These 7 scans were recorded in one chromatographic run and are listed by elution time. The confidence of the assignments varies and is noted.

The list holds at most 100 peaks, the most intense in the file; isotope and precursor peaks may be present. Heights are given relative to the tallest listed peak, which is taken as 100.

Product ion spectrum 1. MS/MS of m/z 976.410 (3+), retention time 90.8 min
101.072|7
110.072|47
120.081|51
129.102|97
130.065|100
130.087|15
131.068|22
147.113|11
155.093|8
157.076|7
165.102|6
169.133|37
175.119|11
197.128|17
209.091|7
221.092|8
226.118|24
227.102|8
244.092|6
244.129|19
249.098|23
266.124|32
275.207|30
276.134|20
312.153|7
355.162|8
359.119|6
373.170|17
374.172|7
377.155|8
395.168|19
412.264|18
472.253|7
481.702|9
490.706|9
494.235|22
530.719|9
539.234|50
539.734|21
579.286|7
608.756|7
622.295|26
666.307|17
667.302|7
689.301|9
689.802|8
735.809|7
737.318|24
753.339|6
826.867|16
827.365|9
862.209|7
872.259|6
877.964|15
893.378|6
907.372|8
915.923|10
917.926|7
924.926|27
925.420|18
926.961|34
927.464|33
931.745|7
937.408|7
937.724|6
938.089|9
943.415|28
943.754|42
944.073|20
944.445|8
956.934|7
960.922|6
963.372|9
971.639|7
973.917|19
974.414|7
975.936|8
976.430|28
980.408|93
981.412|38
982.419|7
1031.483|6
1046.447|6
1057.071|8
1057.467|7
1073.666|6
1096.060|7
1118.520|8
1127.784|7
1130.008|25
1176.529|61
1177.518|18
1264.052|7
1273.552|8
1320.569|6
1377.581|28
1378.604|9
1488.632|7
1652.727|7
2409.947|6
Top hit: HQEVQDQDPVFQGSDSSGYQS[Phospho]DHKK at M+1
Confidence: fairly confident, 85%
Other candidates: HQEVQDQDPVFQGSDSS[Phospho]GYQSDHKK at M+1 (doubtful, 10%)
The site of the modification is ambiguous.
Formula: C119H177N36O49P; Calculated monoisotopic mass: 2925.2203 Da; Intensity explained: 61%
Peak assignments (top candidate): 101.07 [imm Q]; 110.07 [imm H]; 120.08 [imm F]; 129.10 [y1-H2O]; 130.09 [y1-NH3]; 147.11 [y1]; 169.13 [int(PV-CO)]; 197.13 [int(PV)]; 221.09 [int(GY)]; 244.09 [int(QD)]; 249.10 [b2-NH3]; 266.12 [b2]; 275.21 [y2]; 276.13 [int(FQ)]; 312.15 [int(DPV)]; 359.12 [int(DQD)]; 377.16 [b3-H2O]; 395.17 [b3]; 412.26 [y3]; 472.25 [int(PVFQ)]; 481.70 [b8-H2O++]; 490.71 [b8++]; 494.24 [b4]; 530.72 [b9-NH3++]; 539.23 [b9++]; 539.73 [b9++ 13C]; 608.76 [y10++]; 622.30 [b5]; 689.30 [y13-H3PO4++]; 689.80 [y13-H3PO4++ 13C]; 737.32 [b6]; 753.34 [y14-H3PO4++]; 826.87 [y15-H3PO4++]; 827.37 [y15-H3PO4++ 13C]; 924.93 [y17-H3PO4++]; 925.42 [y17-H3PO4++ 13C]; 943.42 [prec-H3PO4+++]; 943.75 [prec-H3PO4+++ 13C]; 963.37 [b8-NH3]; 973.92 [y17++]; 974.41 [y17++ 13C]; 980.41 [b8]; 981.41 [b8 13C]; 982.42 [b8 13C2]; 1031.48 [y9-H3PO4]; 1118.52 [y10-H3PO4]; 1176.53 [b10]; 1320.57 [y12-H3PO4]; 1652.73 [y15-H3PO4]

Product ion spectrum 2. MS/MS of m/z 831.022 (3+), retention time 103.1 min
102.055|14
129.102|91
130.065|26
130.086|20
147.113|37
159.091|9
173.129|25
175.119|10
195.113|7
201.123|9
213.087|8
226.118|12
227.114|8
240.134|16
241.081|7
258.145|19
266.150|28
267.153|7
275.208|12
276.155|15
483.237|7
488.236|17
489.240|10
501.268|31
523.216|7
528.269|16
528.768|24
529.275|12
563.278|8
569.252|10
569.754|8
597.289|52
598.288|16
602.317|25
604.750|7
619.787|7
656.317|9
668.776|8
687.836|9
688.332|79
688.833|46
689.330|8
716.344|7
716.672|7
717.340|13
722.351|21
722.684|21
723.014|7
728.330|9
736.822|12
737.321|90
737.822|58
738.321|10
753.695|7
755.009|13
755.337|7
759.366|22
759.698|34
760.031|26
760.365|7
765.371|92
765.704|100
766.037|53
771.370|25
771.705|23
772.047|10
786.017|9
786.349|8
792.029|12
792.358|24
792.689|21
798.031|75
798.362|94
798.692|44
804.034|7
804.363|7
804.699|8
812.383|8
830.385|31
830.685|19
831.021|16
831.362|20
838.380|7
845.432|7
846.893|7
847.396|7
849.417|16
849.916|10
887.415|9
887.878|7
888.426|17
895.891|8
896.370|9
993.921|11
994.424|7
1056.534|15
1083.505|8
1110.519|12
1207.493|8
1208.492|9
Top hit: SRFHS[Phospho]PSTTWS[Phospho]PNKDTPQEK at M+1
Confidence: confident, 98%
Other candidates: none
Formula: C101H154N30O40P2; Calculated monoisotopic mass: 2489.0414 Da; Intensity explained: 37%
Peak assignments: 102.06 [imm E]; 129.10 [y1-H2O]; 130.09 [y1-NH3]; 147.11 [y1]; 159.09 [imm W]; 227.11 [b2-NH3]; 258.15 [y2-H2O]; 276.16 [y2]; 501.27 [y4]; 528.27 [b4]; 528.77 [y9++]; 529.28 [y9++ 13C]; 563.28 [y10-H3PO4++]; 597.29 [b5-H3PO4]; 598.29 [b5-H3PO4 13C]; 602.32 [y5]; 656.32 [y11-H3PO4++]; 668.78 [b11-H3PO4++]; 717.34 [y6]; 798.03 [prec-H3PO4+++]; 798.36 [prec-H3PO4+++ 13C]; 798.69 [prec-H3PO4+++ 13C2]; 830.69 [prec+++]; 831.02 [prec+++ 13C]; 831.36 [prec+++ 13C2]; 838.38 [b14-H3PO4++]; 845.43 [y7]; 849.42 [y15-H3PO4++]; 849.92 [y15-H3PO4++ 13C]; 895.89 [b15-H3PO4++]; 1056.53 [y9]

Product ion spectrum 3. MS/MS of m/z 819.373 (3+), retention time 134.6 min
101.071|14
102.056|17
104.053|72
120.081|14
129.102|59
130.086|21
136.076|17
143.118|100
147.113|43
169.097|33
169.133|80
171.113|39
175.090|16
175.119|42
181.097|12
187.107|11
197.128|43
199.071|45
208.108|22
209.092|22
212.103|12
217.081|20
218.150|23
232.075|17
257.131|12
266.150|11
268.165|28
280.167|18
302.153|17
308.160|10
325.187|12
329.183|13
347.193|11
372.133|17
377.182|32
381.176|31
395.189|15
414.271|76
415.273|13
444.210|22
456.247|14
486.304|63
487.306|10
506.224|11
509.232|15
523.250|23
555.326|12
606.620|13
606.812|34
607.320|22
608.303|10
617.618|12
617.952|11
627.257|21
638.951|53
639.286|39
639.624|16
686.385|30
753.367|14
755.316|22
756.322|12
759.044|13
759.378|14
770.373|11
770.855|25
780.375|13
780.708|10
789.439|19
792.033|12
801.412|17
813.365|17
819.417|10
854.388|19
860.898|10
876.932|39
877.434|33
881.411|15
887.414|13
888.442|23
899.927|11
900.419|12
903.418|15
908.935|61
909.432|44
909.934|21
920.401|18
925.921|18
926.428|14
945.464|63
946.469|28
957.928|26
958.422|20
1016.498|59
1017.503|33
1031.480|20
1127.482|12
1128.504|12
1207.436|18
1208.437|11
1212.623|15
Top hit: QPVSEPPADQVASDM[Oxidation]PHS[Phospho]PTLR at M+1
Confidence: fairly confident, 90%
Other candidates: none
Formula: C100H160N29O39PS; Calculated monoisotopic mass: 2454.0887 Da; Intensity explained: 29%
Peak assignments: 101.07 [a1]; 102.06 [imm E]; 104.05 [imm M]; 175.12 [y1]; 208.11 [b2-H2O]; 209.09 [b2-NH3]; 266.15 [int(PPA)]; 308.16 [b3-NH3]; 325.19 [b3]; 381.18 [int(PPAD)]; 395.19 [b4-NH3]; 444.21 [y7++]; 486.30 [y4]; 487.31 [y4 13C]; 509.23 [int(PPADQ)]; 523.25 [b5-H2O]; 555.33 [y5-H3PO4]; 608.30 [int(PPADQV)]; 789.44 [y7-H3PO4]; 813.37 [prec-NH3+++]; 887.41 [y7]; 903.42 [b9-H2O]; 908.94 [y17-H3PO4++]; 909.43 [y17-H3PO4++ 13C]; 909.93 [y17-H3PO4++ 13C2]; 925.92 [y17-CH4SO++]; 926.43 [y17-CH4SO++ 13C]; 957.93 [y17++]; 958.42 [y17++ 13C]; 1031.48 [b10-H2O]

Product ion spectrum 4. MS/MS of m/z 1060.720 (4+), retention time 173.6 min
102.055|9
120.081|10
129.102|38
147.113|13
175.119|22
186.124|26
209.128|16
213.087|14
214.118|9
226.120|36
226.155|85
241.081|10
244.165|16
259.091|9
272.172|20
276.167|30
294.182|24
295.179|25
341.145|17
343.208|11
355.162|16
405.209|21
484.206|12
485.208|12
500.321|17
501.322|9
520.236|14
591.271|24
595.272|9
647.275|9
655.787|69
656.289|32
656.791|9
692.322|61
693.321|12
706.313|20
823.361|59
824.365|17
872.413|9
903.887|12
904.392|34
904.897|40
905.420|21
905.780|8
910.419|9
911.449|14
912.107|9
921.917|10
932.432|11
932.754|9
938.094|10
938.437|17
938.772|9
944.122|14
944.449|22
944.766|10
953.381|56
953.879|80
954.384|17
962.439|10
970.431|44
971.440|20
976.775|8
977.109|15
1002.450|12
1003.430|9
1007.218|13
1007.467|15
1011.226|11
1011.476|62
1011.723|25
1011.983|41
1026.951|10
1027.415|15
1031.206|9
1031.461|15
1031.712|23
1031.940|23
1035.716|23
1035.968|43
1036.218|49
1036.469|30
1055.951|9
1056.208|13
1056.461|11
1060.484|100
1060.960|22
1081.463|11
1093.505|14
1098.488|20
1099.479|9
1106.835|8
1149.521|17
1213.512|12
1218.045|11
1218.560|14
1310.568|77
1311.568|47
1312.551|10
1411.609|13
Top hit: KPS[Phospho]GLNGEAS[Phospho]KSQEMVHLVNKESSETPDQFMTADETR at M+2
Confidence: leaning, 75%
Other candidates: KPS[Phospho]GLNGEASKS[Phospho]QEMVHLVNKESSETPDQFMTADETR at M+2 (doubtful, 15%)
The site of the modification is ambiguous.
Peak assignments (top candidate): 102.06 [imm E]; 120.08 [imm F]; 175.12 [y1]; 209.13 [b2-NH3]; 226.16 [b2]; 276.17 [y2]; 295.18 [b3-H3PO4]; 341.15 [int(PDQ)]; 405.21 [y3]; 520.24 [y4]; 591.27 [y5]; 647.28 [y11-NH3++]; 655.79 [y11++]; 656.29 [y11++ 13C]; 656.79 [y11++ 13C2]; 692.32 [y6]; 693.32 [y6 13C]; 706.31 [y12++]; 823.36 [y7]; 824.37 [y7 13C]; 921.92 [b17-H3PO4++]; 970.43 [y8]; 971.44 [y8 13C]; 976.78 [b26+++]; 977.11 [b26+++ 13C]; 1003.43 [b10-H3PO4]; 1035.72 [prec-H3PO4++++]; 1035.97 [prec-H3PO4++++ 13C]; 1036.22 [prec-H3PO4++++ 13C2]; 1036.47 [prec-H3PO4++++ 13C3]; 1055.95 [prec-NH3++++]; 1056.21 [prec-NH3++++ 13C]; 1056.46 [prec-NH3++++ 13C2]; 1081.46 [y9-NH3]; 1098.49 [y9]; 1149.52 [y20++]; 1213.51 [y10]; 1218.05 [y21++]; 1310.57 [y11]; 1311.57 [y11 13C]; 1411.61 [y12]

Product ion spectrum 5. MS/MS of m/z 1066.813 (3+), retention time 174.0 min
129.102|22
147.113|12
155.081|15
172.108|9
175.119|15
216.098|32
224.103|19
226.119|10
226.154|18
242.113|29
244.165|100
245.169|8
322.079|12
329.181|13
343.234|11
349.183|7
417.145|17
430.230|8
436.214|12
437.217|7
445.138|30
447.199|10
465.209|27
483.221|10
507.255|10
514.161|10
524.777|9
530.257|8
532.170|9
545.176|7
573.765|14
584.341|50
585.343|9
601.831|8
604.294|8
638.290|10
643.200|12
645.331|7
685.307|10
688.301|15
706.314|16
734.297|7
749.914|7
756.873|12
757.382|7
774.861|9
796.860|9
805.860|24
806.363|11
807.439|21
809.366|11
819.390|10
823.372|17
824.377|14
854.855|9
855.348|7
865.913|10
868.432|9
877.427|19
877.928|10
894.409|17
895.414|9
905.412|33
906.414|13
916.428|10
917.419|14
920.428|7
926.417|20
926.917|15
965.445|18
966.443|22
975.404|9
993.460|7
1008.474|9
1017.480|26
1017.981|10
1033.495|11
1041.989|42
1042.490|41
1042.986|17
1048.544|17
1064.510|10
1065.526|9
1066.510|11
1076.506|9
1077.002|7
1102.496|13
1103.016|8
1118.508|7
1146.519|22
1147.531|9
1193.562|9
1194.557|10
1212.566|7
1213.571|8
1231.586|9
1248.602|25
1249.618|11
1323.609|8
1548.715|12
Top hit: TNLTSQSSTTNLPGSPGSPGS[Phospho]PGSPGS[Phospho]PGSVPK at M+1
Confidence: fairly confident, 90%
Other candidates: TNLTSQSSTTNLPGSPGSPGS[Phospho]PGS[Phospho]PGSPGSVPK at M+1 (doubtful, 5%)
The site of the modification is ambiguous.
Formula: C126H207N37O56P2; Calculated monoisotopic mass: 3196.3963 Da; Intensity explained: 45%
Peak assignments (top candidate): 129.10 [y1-H2O]; 147.11 [y1]; 216.10 [b2]; 224.10 [int(PGS-H2O)]; 226.15 [y2-H2O]; 242.11 [int(PGS)]; 244.17 [y2]; 245.17 [y2 13C]; 322.08 [int(PGS[Phospho])]; 329.18 [b3]; 343.23 [y3]; 430.23 [b4]; 483.22 [int(PGSPGS)]; 524.78 [y12-H3PO4++]; 573.77 [y12++]; 584.34 [y6]; 585.34 [y6 13C]; 685.31 [y15-H3PO4++]; 734.30 [y15++]; 805.86 [y18-H3PO4++]; 806.36 [y18-H3PO4++ 13C]; 807.44 [y9-H3PO4]; 819.39 [b8]; 854.86 [y18++]; 905.41 [y9]; 906.41 [y9 13C]; 920.43 [b9]; 926.42 [y21-H3PO4++]; 926.92 [y21-H3PO4++ 13C]; 975.40 [y21++]; 1048.54 [y12-H3PO4]; 1118.51 [b11-NH3]; 1146.52 [y12]; 1147.53 [y12 13C]; 1231.59 [b12-NH3]; 1248.60 [b12]

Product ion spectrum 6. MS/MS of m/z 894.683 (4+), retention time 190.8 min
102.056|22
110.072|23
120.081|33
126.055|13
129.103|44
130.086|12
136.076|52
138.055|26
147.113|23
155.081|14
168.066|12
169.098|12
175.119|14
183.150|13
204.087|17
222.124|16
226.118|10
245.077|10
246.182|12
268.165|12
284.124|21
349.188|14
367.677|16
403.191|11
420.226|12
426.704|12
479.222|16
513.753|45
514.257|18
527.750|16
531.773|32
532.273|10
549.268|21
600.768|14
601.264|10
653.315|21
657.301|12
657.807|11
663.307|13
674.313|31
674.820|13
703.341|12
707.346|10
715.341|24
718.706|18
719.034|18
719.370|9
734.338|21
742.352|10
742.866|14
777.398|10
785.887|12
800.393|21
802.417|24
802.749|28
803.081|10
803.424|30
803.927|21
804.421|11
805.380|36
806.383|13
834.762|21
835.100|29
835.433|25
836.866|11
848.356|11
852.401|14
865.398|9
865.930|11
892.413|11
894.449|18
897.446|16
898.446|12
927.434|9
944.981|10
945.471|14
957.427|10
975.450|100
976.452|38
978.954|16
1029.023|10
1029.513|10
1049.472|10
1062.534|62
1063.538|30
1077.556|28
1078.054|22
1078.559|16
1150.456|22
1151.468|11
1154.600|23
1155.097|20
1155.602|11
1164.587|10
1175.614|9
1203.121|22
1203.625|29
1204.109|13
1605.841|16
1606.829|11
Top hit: RSSSSSAAAST[Phospho]PPPGPPAPADPLGYLPLHGGYQYK at M+1
Confidence: fairly confident, 95%
Other candidates: none
Formula: C157H237N42O52P; Calculated monoisotopic mass: 3573.6930 Da; Intensity explained: 61%
Peak assignments: 110.07 [imm H]; 129.10 [y1-H2O]; 130.09 [y1-NH3]; 136.08 [imm Y]; 147.11 [y1]; 155.08 [int(PG)]; 169.10 [int(PA)]; 268.17 [int(PLG)]; 284.12 [int(PAD)]; 349.19 [int(PPPG)]; 367.68 [b8++]; 403.19 [b9++]; 420.23 [y3-H2O]; 426.70 [y7++]; 531.77 [y9++]; 532.27 [y9++ 13C]; 549.27 [int(PPAPAD)]; 663.31 [b7]; 715.34 [y6]; 718.71 [y20+++]; 719.03 [y20+++ 13C]; 719.37 [y20+++ 13C2]; 734.34 [b8]; 802.42 [y23+++]; 802.75 [y23+++ 13C]; 803.08 [y23+++ 13C2]; 803.42 [y14++]; 803.93 [y14++ 13C]; 805.38 [b9]; 806.38 [b9 13C]; 834.76 [y24+++]; 835.10 [y24+++ 13C]; 835.43 [y24+++ 13C2]; 852.40 [y7]; 892.41 [b10]; 944.98 [y17++]; 975.45 [b11-H3PO4]; 976.45 [b11-H3PO4 13C]; 1029.02 [y19++]; 1062.53 [y9]; 1063.54 [y9 13C]; 1077.56 [y20++]; 1078.05 [y20++ 13C]; 1078.56 [y20++ 13C2]; 1154.60 [y22++]; 1155.10 [y22++ 13C]; 1155.60 [y22++ 13C2]; 1175.61 [y10]; 1203.12 [y23++]; 1203.63 [y23++ 13C]; 1605.84 [y14]

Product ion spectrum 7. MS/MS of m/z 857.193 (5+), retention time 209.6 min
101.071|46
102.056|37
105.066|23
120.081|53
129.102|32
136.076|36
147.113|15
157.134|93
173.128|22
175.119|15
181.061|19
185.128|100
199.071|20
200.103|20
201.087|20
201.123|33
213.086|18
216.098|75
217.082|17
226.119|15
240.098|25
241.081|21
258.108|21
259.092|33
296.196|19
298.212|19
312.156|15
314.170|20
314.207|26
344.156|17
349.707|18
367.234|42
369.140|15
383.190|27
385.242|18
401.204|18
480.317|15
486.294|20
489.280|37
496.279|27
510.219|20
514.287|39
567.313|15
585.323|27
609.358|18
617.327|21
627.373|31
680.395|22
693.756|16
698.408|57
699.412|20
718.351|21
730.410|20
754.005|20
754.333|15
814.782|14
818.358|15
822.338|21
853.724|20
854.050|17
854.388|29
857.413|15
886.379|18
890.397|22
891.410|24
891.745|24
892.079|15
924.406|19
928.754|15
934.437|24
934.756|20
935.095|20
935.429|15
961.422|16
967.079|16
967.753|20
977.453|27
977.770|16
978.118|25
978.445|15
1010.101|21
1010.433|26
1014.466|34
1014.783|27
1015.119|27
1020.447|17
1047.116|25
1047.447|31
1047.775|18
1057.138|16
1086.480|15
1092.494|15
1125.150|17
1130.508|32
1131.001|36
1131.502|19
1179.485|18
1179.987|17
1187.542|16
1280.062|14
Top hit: LAESLLALSQQEELADLPKDYLLS[Phospho]ES[Phospho]EDEGDNDGERK at M+2
Confidence: leaning, 75%
Other candidates: LAESLLALSQQEELADLPKDY[Phospho]LLS[Phospho]ESEDEGDNDGERK at M+2 (doubtful, 5%)
The site of the modification is ambiguous.
Peak assignments (top candidate): 101.07 [imm Q]; 102.06 [imm E]; 129.10 [y1-H2O]; 136.08 [imm Y]; 147.11 [y1]; 157.13 [a2]; 185.13 [b2]; 296.20 [int(SLL-H2O)]; 298.21 [int(LLA)]; 314.17 [b3]; 314.21 [int(SLL)]; 344.16 [int(SQQ)]; 383.19 [b4-H2O]; 385.24 [int(SLLA)]; 401.20 [b4]; 486.29 [a5]; 489.28 [y4]; 496.28 [b5-H2O]; 510.22 [y9++]; 514.29 [b5]; 609.36 [b6-H2O]; 617.33 [int(PKDYL)]; 627.37 [b6]; 680.40 [b7-H2O]; 698.41 [b7]; 699.41 [b7 13C]; 718.35 [y6]; 730.41 [int(PKDYLL)]; 814.78 [y14-H3PO4++]; 890.40 [y8]; 1179.49 [y20-H3PO4++]; 1179.99 [y20-H3PO4++ 13C]

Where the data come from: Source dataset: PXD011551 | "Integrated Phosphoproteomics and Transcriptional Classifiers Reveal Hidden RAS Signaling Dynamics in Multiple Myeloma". This one is from Homo sapiens. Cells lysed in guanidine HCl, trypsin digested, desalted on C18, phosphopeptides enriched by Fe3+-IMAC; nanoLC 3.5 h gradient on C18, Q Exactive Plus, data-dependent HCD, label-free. Sample conditions: health: multiple myeloma; strain: MM.1S; extract: phosphopeptide enrichment (Fe3+-IMAC). Proteolysis was carried out with trypsin. The peptide ions were fragmented by HCD; the mass spectrometer was Q Exactive Plus.